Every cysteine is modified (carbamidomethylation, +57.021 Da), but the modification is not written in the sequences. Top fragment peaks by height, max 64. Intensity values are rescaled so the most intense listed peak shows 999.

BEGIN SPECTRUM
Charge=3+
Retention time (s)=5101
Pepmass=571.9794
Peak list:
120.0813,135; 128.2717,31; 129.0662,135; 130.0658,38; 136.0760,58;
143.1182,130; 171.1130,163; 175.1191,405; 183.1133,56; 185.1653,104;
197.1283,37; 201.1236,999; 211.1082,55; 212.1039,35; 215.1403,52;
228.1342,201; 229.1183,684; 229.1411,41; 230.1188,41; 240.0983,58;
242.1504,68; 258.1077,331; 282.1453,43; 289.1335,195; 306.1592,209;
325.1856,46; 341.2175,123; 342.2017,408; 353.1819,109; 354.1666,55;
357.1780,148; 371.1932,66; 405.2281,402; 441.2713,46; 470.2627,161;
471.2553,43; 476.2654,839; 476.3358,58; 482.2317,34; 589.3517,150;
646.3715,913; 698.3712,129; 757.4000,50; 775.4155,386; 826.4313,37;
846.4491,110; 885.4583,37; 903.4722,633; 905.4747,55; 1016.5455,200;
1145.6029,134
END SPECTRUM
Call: DLLVQEIGAEGLAVMR (confidence 99%)
Formula: C74H128N20O24S
Precursor error: +1.9 ppm
Share of listed intensity explained: 88%
Bonds covered: 14 of 15
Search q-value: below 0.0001
Source protein: Probable D-lactate dehydrogenase, mitochondrial (DPMN_171111, A0A9D4IDV7)
Position in protein: 437-452
Peaks accounted for:
201.12  a2
646.37  y6
476.27  y4
229.12  b2
903.47  y9
342.20  b3
175.12  y1
405.23  y3
775.42  y7
258.11  int. QE
306.16  y2
228.13  int. VQ
289.13  y2-NH3
171.11  int. IG
470.26  int. LVQE
589.35  y5
357.18  int. VQE
129.07  int. GA
1145.60  y11
143.12  int. IG-CO
698.37  b6
341.22  int. LVQ
846.45  y8
353.18  int. QEI-H2O
242.15  int. IGA
371.19  int. QEI
240.10  int. QE-H2O
211.11  b2-H2O
757.40  y7-H2O
441.27  b4
885.46  y9-H2O

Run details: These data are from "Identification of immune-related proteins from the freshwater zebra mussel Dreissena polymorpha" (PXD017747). The sample analysed here came from Dreissena polymorpha. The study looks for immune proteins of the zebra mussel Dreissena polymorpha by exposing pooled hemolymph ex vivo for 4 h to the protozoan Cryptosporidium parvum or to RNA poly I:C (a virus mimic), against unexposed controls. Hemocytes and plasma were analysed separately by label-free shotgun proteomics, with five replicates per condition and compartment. Hemolymph centrifuged into hemocytes (Tri-reagent extraction) and plasma (acetone precipitation); short SDS-PAGE migration, single band, trypsin digestion; nanoLC C18 90 min gradient, Q Exactive HF data-dependent Top20, spectral counting. Digestion was done with trypsin. The data come from Q Exactive HF.